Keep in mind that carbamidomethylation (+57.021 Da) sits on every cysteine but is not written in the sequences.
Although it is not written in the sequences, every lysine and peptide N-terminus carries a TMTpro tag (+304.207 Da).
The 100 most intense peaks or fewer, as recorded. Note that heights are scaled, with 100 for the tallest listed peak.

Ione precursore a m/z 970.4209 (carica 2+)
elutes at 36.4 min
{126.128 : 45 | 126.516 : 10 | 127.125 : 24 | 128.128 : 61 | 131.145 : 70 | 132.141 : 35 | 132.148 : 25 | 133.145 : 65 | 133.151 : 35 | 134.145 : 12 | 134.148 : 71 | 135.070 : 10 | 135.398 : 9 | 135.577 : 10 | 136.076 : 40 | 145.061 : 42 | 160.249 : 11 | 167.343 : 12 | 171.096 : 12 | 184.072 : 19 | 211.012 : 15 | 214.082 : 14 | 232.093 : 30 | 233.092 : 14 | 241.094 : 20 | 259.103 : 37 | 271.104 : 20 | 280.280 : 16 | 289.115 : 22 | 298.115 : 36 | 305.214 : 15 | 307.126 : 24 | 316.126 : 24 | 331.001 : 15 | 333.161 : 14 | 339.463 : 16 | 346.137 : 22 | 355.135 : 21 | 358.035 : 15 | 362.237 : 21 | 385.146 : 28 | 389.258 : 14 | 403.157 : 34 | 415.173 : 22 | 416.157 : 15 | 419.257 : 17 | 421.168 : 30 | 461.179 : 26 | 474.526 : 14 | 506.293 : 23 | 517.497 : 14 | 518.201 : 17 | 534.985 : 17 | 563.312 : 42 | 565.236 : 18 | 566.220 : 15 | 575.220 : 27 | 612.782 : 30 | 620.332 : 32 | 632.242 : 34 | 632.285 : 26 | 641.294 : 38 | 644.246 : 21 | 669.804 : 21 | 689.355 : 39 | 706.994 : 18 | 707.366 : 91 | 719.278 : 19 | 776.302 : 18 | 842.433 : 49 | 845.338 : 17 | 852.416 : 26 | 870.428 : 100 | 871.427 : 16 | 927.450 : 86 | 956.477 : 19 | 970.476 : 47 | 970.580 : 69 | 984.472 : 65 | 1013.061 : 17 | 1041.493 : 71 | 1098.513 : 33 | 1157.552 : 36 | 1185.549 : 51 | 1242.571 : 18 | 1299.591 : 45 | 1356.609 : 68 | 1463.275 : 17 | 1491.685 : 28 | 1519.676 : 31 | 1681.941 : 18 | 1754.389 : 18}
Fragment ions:
- 307.13: y4
- 421.17: y6 +GG
- 362.24: b1 +G
- 419.26: b2 +G
- 506.29: b3 +S
- 563.31: b4 +G
- 620.33: b5 +G
- 707.37: b6 +S
- 870.43: b7 +Y
- 927.45: b8 +G
- 984.47: b9 +G
- 1041.49: b10 +G
- 1098.51: b11 +G
- 1185.55: b12 +S
- 1242.57: b13 +G
- 1299.59: b14 +G
- 1356.61: b15 +G
- 1519.68: b16 +Y
- 145.06: y2-H2O
- 232.09: y3-H2O
- 289.12: y4-H2O
- 346.14: y5-H2O
- 403.16: y6-H2O
- 566.22: y7-H2O
- 689.36: b6-H2O
- 852.42: b7-H2O
- 842.43: a7
- 956.48: a9
- 1157.55: a12
- 1491.69: a16
- 259.10: int(GSGG)
- 136.08: Y immonium
- 305.21: tag ion
- 126.13: tag reporter
- 127.13: tag reporter
- 128.13: tag reporter
- 131.15: tag reporter
- 132.14: tag reporter
- 132.15: tag reporter
- 133.15: tag reporter
- 133.15: tag reporter
- 134.15: tag reporter
- 134.15: tag reporter
- 871.43: b7 M+1
Proposed peptide: GGSGGSYGGGGSGGGYGGGSGS
Match confidence: 99%
Mods: only the fixed ones; Mass error: +0.4 ppm; Matched intensity: 64%; Bonds covered: 17 of 21; Protein match: Keratin, type I cytoskeletal 9 (KRT9, P35527); Position in protein: 491-512; Taxon: Homo sapiens; Observed mass: 1938.827 Da; Stretches of unproven order: G19-S22

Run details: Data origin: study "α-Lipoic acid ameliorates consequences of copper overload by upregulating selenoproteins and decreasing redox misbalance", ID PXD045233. Sample species: Mus musculus. Cleavage enzyme: trypsin. Method used for fragmentation: HCD.